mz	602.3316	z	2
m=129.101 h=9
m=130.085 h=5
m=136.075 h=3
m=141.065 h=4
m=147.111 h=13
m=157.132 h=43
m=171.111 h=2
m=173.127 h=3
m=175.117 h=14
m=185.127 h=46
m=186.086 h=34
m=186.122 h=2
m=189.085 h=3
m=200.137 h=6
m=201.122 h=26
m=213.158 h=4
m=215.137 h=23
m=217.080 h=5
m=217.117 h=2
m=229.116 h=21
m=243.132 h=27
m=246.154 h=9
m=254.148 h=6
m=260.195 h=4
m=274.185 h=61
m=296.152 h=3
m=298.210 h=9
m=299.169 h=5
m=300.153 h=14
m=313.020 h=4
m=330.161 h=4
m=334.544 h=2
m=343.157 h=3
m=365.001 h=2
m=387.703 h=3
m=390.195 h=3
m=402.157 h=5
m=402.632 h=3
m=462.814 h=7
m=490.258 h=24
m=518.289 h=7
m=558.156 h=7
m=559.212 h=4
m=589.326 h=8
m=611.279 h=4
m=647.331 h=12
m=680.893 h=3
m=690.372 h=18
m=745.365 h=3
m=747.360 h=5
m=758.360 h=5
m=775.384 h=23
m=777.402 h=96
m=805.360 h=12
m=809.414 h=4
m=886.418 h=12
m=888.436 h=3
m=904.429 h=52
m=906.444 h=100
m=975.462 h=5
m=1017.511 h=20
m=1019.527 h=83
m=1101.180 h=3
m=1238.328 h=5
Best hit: AILESTVTDVR, probability 0.99
PTMs: none
Theoretical neutral mass: 1202.6507 Da
Precursor error: -1.7 ppm
Cleavages seen: 8 of 10
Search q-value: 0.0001
Observed mass: 1202.649 Da
Residues the ladder does not order: A1-I2, T8-D9
Assignments: 157.132 (a2); 173.127 (internal-TV-CO); 175.117 (y1); 185.127 (b2); 189.085 (internal-ST); 201.122 (internal-TV); 215.137 (internal-LE-CO); 217.080 (internal-ES); 243.132 (internal-LE); 274.185 (y2); 298.210 (b3); 330.161 (internal-LES); 490.258 (y4); 589.326 (y5); 690.372 (y6); 777.402 (y7); 888.436 (y8-H2O); 906.444 (y8); 1019.527 (y9)

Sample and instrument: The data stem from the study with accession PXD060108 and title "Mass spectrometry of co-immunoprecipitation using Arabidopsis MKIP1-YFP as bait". The sample material stems from Arabidopsis thaliana. Conditions of this sample: strain: Col-0; extract: anti-YFP co-immunoprecipitate. Digestion: trypsin. Data were collected on Q Exactive. Fragments with a clear isotope pattern were recalculated as singly charged ions.